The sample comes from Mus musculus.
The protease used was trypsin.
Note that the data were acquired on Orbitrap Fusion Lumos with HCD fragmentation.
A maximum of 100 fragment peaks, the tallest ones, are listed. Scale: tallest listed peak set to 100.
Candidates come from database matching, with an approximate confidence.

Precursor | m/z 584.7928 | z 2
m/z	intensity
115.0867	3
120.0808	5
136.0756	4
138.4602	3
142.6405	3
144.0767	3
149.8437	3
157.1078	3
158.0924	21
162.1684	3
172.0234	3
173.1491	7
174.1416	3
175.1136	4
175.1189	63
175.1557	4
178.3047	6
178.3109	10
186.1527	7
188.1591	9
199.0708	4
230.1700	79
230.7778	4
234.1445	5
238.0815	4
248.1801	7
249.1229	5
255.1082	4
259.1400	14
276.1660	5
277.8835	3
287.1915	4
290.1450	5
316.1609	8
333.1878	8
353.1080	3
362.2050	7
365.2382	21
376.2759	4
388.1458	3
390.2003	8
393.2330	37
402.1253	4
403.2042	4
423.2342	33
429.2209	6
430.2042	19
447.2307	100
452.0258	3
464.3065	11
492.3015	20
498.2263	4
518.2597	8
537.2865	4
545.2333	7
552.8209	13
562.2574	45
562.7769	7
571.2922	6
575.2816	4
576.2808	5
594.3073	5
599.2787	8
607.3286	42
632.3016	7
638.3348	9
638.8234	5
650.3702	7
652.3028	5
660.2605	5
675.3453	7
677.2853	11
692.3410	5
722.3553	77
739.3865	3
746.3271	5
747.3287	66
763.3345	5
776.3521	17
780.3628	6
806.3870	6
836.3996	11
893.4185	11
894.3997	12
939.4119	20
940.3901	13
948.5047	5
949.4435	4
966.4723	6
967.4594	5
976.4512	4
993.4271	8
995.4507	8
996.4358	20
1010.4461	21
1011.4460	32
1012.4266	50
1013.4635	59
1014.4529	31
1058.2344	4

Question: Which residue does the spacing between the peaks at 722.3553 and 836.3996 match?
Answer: Gap: 114.0443 | Match: asparagine (N) | Residue mass: 114.0429

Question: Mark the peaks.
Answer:
- y1 +R, 175.1189
- y2 +T, 276.1660
- y3 +G, 333.1878
- y4 +N, 447.2307
- y5 +D, 562.2574
- y6 +D, 677.2853
- y7 +V, 776.3521
- b1 +(+229.16)-Y, 393.2330
- b2 +V, 492.3015
- b3 +D, 607.3286
- b4 +D, 722.3553
- b5 +N, 836.3996
- b6 +G, 893.4185
- y1-H2O, 157.1078
- y1-NH3, 158.0924
- y2-NH3, 259.1400
- y3-NH3, 316.1609
- y4-H2O, 429.2209
- y4-NH3, 430.2042
- y5-NH3, 545.2333
- y6-NH3, 660.2605
- b7-H2O, 976.4512
- a1, 365.2382
- a2, 464.3065
- p-NH3++, 576.2808
- internal DNGT, 388.1458
- internal DDNG, 402.1253
- Imm-Y, 136.0756
- whole tag, 230.1700

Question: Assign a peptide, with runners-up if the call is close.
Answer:
- (+229.16)-YVDDNGTR: 0.99

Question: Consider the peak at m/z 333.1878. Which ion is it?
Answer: That's y3 at m/z 333.1878, in other words the last 3 residues (GTR), charge 1+.

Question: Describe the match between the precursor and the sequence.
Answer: The m/z should be 584.7934 in theory, so the error is -1.1 ppm.